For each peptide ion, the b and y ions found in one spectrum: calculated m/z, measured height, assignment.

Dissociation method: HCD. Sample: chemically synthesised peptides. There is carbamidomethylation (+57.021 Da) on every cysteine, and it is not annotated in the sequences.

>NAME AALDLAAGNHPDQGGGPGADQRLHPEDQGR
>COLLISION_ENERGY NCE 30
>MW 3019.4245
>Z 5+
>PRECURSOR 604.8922
| MZ | Relative [%] | ion |
| :-: | :-: | :-: |
| 143.081 | 47 | b2 |
| 175.119 | 8 | y1 |
| 232.140 | 2 | y2 |
| 256.166 | 22 | b3 |
| 351.164 | 65 | y6++ |
| 360.199 | 30 | y3 |
| 371.193 | 70 | b4 |
| 412.546 | 30 | y10+++ |
| 475.226 | 9 | y4 |
| 484.277 | 15 | b5 |
| 525.926 | 56 | y14+++ |
| 544.933 | 27 | y15+++ |
| 555.314 | 12 | b6 |
| 563.940 | 10 | y16+++ |
| 582.947 | 17 | y17+++ |
| 604.269 | 10 | y5 |
| 618.316 | 61 | y10++ |
| 625.633 | 4 | y18+++ |
| 675.829 | 8 | y11++ |
| 696.326 | 54 | y20+++ |
| 701.321 | 22 | y6 |
| 711.348 | 8 | y12++ |
| 723.342 | 6 | b16++ |
| 728.358 | 5 | b23+++ |
| 739.858 | 20 | y13++ |
| 742.013 | 10 | y21+++ |
| 780.027 | 5 | y22+++ |
| 788.385 | 33 | y14++ |
| 799.034 | 39 | y23+++ |
| 800.379 | 9 | b18++ |
| 816.896 | 9 | y15++ |
| 822.713 | 94 | y24+++ |
| 845.406 | 14 | y16++ |
| 846.392 | 100 | y25+++ |
| 873.917 | 24 | y17++ |
| 884.087 | 13 | y26+++ |
| 922.429 | 6 | y27+++ |
| 937.946 | 12 | y18++ |
| 1043.986 | 26 | y20++ |
//

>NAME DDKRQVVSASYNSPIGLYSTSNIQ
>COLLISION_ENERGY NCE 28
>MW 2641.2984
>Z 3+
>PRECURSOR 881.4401
| MZ | Relative [%] | ion |
| :-: | :-: | :-: |
| 147.076 | 100 | y1 |
| 260.160 | 26 | y2 |
| 374.203 | 4 | y3 |
| 421.230 | 3 | b7++ |
| 500.265 | 3 | b9++ |
| 543.781 | 3 | b10++ |
| 625.312 | 5 | b11++ |
| 682.334 | 14 | b12++ |
| 725.850 | 22 | b13++ |
| 742.384 | 6 | b6 |
| 774.376 | 6 | b14++ |
| 812.378 | 4 | y7 |
| 830.918 | 15 | b15++ |
| 841.453 | 12 | b7 |
| 859.429 | 26 | b16++ |
| 915.971 | 34 | b17++ |
| 997.503 | 18 | b18++ |
| 999.522 | 8 | b9 |
| 1041.019 | 8 | b19++ |
| 1091.542 | 4 | b20++ |
| 1192.080 | 41 | b22++ |
| 1248.622 | 10 | b23++ |
| 1249.617 | 6 | b11 |
//

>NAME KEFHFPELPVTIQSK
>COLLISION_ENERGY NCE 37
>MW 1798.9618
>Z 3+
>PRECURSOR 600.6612
| MZ | Relative [%] | ion |
| :-: | :-: | :-: |
| 147.113 | 10 | y1 |
| 234.145 | 23 | y2 |
| 258.145 | 5 | b2 |
| 271.640 | 4 | b4++ |
| 345.174 | 36 | b5++ |
| 362.203 | 35 | y3 |
| 386.732 | 32 | y7++ |
| 393.700 | 10 | b6++ |
| 405.213 | 10 | b3 |
| 458.222 | 28 | b7++ |
| 475.287 | 25 | y4 |
| 514.764 | 8 | b8++ |
| 542.272 | 47 | b4 |
| 563.290 | 5 | b9++ |
| 576.335 | 89 | y5 |
| 675.404 | 35 | y6 |
| 689.341 | 57 | b5 |
| 772.456 | 100 | y7 |
| 786.393 | 2 | b6 |
| 885.540 | 10 | y8 |
| 915.436 | 33 | b7 |
| 1014.583 | 5 | y9 |
| 1028.520 | 18 | b8 |
| 1111.636 | 7 | y10 |
//

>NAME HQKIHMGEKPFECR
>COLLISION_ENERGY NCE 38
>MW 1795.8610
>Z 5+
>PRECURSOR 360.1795
| MZ | Relative [%] | ion |
| :-: | :-: | :-: |
| 175.119 | 100 | y1 |
| 215.459 | 4 | b5+++ |
| 266.125 | 38 | b2 |
| 322.685 | 25 | b5++ |
| 335.150 | 93 | y2 |
| 354.660 | 9 | y5++ |
| 388.205 | 4 | b6++ |
| 394.220 | 9 | b3 |
| 464.192 | 31 | y3 |
| 481.237 | 7 | b8++ |
| 507.304 | 14 | b4 |
| 611.261 | 27 | y4 |
| 708.313 | 72 | y5 |
//

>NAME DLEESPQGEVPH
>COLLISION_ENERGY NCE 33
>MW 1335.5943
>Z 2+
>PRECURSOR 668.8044
| MZ | Relative [%] | ion |
| :-: | :-: | :-: |
| 156.077 | 30 | y1 |
| 229.118 | 74 | b2 |
| 253.130 | 100 | y2 |
| 333.664 | 1 | y6++ |
| 352.198 | 18 | y3 |
| 358.161 | 33 | b3 |
| 382.190 | 35 | y7++ |
| 425.706 | 8 | y8++ |
| 487.203 | 11 | b4 |
| 538.262 | 19 | y5 |
| 574.235 | 4 | b5 |
| 666.321 | 4 | y6 |
| 763.373 | 42 | y7 |
| 850.405 | 17 | y8 |
| 856.368 | 3 | b8 |
| 979.448 | 9 | y9 |
| 985.411 | 1 | b9 |
| 1108.491 | 5 | y10 |
//